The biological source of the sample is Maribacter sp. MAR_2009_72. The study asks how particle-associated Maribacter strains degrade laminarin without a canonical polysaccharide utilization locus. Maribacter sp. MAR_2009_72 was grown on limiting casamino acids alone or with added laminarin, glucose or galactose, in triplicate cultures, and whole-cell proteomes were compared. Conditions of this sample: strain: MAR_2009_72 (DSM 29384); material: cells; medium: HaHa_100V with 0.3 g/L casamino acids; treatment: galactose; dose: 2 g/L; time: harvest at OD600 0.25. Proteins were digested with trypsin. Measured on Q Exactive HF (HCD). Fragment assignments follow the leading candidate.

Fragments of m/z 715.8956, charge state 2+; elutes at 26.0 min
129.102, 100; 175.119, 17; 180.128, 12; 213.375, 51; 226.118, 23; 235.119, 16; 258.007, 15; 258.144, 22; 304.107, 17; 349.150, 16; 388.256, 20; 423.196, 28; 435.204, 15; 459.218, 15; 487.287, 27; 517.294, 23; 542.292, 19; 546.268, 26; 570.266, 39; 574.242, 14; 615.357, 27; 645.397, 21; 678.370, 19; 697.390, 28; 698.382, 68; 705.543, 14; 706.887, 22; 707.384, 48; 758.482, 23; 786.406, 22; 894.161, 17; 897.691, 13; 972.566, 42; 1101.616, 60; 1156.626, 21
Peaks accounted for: y3 +IQK 388.256, y4 +E 517.294, y5 +K 645.397, y6 +I 758.482, y8 +DV 972.566, y9 +E 1101.616, y10 2+ +K 615.357, b4 459.218, b5 +D 574.242, b7 +VI 786.406, b10 +KEI 1156.626, y1-H2O 129.102, y2-NH3 258.144, precursor-H2O 2+ 706.887, precursor-NH3 2+ 707.384
Proposed peptide: SNKEDVIKEIQK, probability 99%
Mods: none
Elemental formula: C61H107N17O22
Calculated monoisotopic mass: 1429.7777 Da
Precursor mass error: -0.7 ppm
Explained intensity: 50%
Bond coverage: 9 of 11
Neutral mass: 1429.777 Da